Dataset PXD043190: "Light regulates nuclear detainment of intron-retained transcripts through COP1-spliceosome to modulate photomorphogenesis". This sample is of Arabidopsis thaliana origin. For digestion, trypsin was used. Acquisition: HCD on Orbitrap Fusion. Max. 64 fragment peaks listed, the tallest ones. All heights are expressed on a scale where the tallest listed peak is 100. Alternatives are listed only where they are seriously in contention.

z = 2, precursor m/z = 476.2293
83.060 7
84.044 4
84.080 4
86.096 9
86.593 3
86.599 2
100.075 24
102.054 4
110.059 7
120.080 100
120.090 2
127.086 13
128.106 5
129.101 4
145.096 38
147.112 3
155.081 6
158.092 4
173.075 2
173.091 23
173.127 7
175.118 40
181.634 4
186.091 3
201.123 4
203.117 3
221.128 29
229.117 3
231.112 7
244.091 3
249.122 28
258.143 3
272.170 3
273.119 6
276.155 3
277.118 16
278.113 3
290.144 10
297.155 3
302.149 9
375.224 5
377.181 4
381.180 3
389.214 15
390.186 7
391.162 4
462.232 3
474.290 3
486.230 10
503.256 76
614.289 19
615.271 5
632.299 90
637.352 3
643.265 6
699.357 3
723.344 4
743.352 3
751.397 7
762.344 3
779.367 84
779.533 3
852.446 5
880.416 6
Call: ATFENVDR
Reliability: firm
Modified residues: none
Elemental formula: C40H62N12O15
Calculated monoisotopic mass: 950.4458 Da
Precursor mass error: -1.8 ppm
Matched intensity: 79%
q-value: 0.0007
Measured neutral mass: 950.444 Da
Stretches of unproven order: none
Labelled peaks:
175.12,y1
290.14,y2
389.21,y3
503.26,y4
632.30,y5
779.37,y6
390.19,y6²⁺
880.42,y7
173.09,b2
158.09,y1-NH3
273.12,y2-NH3
486.23,y4-NH3
614.29,y5-H2O
615.27,y5-NH3
762.34,y6-NH3
381.18,y6-H2O²⁺
155.08,b2-H2O
302.15,b3-H2O
145.10,a2
221.13,int TF-CO
231.11,int TF-H2O
244.09,int EN
249.12,int TF
277.12,int FE
391.16,int FEN
84.04,immonium E-H2O
102.05,immonium E
120.08,immonium F